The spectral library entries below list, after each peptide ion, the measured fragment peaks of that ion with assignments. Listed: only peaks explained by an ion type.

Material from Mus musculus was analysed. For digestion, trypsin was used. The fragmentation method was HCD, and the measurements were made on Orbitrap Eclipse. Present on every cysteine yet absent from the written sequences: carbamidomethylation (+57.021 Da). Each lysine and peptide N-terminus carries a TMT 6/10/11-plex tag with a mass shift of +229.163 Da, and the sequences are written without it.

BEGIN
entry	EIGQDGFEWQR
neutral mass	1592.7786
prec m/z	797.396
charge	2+
Mass,rel. int.,Annotation
120.081,13,imm(F)
159.092,13,imm(W)
175.119,13,y_1
230.170,100,intact tag
331.218,11,a_1
359.213,18,b_1
472.297,5,b_2
489.256,5,y_3
772.404,6,b_5
822.388,14,y_6
829.423,5,b_6
976.491,4,b_7
1105.537,4,b_8
END
Confidence: near certain

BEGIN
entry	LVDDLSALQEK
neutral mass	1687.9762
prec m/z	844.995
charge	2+
Mass,rel. int.,Annotation
201.123,3,LS internal
230.170,100,intact tag
242.150,3,LQ internal
315.259,16,a_1
330.129,2,VDD internal
343.254,27,b_1
376.275,28,y_1
414.327,3,a_2
442.322,10,b_2
505.318,10,y_2
557.349,17,b_3
616.350,4,y_3-NH3
633.376,10,y_3
672.376,36,b_4
746.460,5,y_4
785.460,9,b_5
817.496,5,y_5
854.481,5,b_6-H2O
872.491,12,b_6
904.529,6,y_6
915.533,4,a_7
925.517,4,b_7-H2O
943.527,13,b_7
1017.611,7,y_7
1056.612,7,b_8
1132.639,4,y_8
1184.672,2,b_9
1247.663,3,y_9
1346.732,4,y_10
END
Confidence: near certain